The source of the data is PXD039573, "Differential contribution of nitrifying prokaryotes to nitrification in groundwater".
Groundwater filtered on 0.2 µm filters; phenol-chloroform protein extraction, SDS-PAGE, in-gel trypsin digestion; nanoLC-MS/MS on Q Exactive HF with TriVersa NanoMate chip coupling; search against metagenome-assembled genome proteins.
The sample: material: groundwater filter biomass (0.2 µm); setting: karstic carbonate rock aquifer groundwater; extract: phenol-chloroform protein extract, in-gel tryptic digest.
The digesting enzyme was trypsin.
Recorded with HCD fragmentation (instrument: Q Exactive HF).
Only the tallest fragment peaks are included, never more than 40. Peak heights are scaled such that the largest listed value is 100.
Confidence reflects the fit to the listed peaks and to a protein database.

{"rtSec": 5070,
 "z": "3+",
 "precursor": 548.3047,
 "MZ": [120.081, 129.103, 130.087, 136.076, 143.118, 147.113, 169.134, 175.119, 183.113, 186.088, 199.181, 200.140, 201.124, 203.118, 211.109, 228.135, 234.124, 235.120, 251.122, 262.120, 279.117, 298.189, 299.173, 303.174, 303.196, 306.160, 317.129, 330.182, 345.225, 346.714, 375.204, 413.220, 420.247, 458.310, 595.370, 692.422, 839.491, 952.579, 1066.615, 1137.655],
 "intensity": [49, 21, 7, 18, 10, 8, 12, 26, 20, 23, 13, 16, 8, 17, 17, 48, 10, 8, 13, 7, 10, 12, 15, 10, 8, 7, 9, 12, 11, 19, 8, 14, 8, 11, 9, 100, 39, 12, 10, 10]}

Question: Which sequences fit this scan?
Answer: LNFMANLFPHILGR
Estimated probability: 99%
Lower-ranked matches: -

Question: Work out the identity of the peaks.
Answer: 175.12 is y1, 345.23 is y3, 458.31 is y4, 595.37 is y5, 298.19 is y5 2+, 692.42 is y6, 346.71 is y6 2+, 839.49 is y7, 420.25 is y7 2+, 952.58 is y8, 1066.62 is y9, 1137.66 is y10, 228.14 is b2, 375.20 is b3, 211.11 is b2-NH3, 200.14 is a2, 186.09 is AN internal, 234.12 is NF-CO internal, 235.12 is PH internal, 251.12 is FM-CO internal, 262.12 is NF internal, 279.12 is FM internal, 299.17 is ANL internal, 317.13 is MAN internal, 120.08 is immonium F

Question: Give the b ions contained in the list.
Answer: b2 and b3.

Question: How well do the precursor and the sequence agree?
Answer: Taking 548.3011 as the calculated m/z, the error equals +6.6 ppm.

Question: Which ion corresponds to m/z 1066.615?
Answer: m/z 1066.615, ion y9, the last 9 residues (NLFPHILGR), charge 1+.